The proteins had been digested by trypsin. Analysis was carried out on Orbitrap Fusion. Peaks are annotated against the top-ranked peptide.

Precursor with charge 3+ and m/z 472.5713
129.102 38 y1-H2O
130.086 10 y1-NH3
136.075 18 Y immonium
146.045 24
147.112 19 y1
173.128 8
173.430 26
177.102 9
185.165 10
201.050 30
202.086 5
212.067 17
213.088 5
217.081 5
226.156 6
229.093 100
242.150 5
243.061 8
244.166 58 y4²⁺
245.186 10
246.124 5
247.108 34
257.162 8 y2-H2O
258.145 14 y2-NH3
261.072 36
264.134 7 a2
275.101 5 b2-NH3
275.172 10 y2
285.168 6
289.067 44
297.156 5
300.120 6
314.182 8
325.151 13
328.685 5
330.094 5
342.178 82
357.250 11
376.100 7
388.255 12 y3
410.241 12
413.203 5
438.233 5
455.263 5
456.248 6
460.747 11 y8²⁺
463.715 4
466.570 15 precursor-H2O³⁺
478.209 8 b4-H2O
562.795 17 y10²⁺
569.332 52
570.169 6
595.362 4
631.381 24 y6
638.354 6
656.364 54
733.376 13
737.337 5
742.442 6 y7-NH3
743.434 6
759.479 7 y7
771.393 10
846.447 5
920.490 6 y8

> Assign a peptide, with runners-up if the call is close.
QYGFC(+58.01)KGSVIQK
Probability: 99%
Next best: n/a

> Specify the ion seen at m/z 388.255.
That peak, m/z 388.255, is y3: the last 3 residues (IQK), charge 1+.